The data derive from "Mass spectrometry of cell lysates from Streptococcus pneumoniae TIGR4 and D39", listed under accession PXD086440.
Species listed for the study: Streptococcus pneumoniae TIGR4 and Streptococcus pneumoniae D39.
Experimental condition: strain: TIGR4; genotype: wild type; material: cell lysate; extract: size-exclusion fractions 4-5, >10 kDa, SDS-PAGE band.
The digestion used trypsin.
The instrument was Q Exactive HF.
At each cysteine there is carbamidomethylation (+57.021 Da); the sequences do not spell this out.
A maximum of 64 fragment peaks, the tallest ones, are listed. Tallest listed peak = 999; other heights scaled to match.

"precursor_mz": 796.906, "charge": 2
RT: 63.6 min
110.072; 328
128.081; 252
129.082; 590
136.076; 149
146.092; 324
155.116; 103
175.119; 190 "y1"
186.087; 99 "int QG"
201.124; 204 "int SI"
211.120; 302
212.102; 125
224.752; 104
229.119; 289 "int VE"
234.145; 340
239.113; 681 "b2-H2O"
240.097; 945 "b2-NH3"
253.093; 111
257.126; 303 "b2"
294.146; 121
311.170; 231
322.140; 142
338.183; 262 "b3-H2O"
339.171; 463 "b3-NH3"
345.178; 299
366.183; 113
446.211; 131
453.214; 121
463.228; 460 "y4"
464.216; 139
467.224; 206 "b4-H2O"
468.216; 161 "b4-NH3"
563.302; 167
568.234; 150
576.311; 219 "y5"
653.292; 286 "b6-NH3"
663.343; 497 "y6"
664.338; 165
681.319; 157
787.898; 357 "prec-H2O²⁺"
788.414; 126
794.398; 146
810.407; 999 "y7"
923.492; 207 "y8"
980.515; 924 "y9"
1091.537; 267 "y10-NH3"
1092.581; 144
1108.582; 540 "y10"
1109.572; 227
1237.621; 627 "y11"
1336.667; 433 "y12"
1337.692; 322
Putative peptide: QQVEQGIFSISSNR (confidence 99%)
Formula: C67H109N21O24
Cleavages seen: 10 of 13
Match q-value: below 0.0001
Organism: Streptococcus pneumoniae
Neutral mass: 1591.797 Da
Order not fixed by the main ion series: S11-N13